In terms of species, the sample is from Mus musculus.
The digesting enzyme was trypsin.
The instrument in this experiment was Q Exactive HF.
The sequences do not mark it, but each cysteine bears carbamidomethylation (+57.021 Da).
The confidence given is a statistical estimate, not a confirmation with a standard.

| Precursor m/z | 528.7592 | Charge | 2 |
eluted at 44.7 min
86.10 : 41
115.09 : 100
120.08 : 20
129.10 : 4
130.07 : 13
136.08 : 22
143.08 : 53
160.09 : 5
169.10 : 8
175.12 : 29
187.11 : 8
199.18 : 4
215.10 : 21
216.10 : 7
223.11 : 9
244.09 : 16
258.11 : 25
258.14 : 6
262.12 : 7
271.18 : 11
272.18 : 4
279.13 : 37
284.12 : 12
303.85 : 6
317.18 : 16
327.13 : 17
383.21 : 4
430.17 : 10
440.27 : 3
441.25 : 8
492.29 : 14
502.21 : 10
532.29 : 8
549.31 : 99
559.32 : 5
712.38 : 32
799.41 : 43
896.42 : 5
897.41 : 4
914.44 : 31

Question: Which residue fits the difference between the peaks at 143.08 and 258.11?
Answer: A gap of 115.03 fits aspartate (D), residue mass 115.03.

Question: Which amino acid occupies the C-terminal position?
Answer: Arginine, R.

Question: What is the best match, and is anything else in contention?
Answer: [Carbamyl]-VDSYGGFLR
Probability correct: 0.85
Alternatives: anything else 0.15

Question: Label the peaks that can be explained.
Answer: 86.10 imm. L/I; 115.09 a(1); 120.08 imm. F; 136.08 imm. Y; 143.08 b(1); 175.12 y(1); 258.11 b(2); 262.12 internal GGF; 271.18 y(2)-NH3; 327.13 b(3)-H2O; 492.29 y(4); 532.29 y(5)-NH3; 549.31 y(5); 712.38 y(6); 799.41 y(7); 896.42 y(8)-H2O; 897.41 y(8)-NH3; 914.44 y(8)

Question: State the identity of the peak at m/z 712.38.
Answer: m/z 712.38 is labelled y(6), which refers to the last 6 residues (YGGFLR), charge 1+.

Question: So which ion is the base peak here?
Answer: Peak m/z 115.09 -> a(1): the first residue (V), charge 1+, minus CO.

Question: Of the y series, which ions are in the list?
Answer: y1, y4, y5, y6, y7 and y8.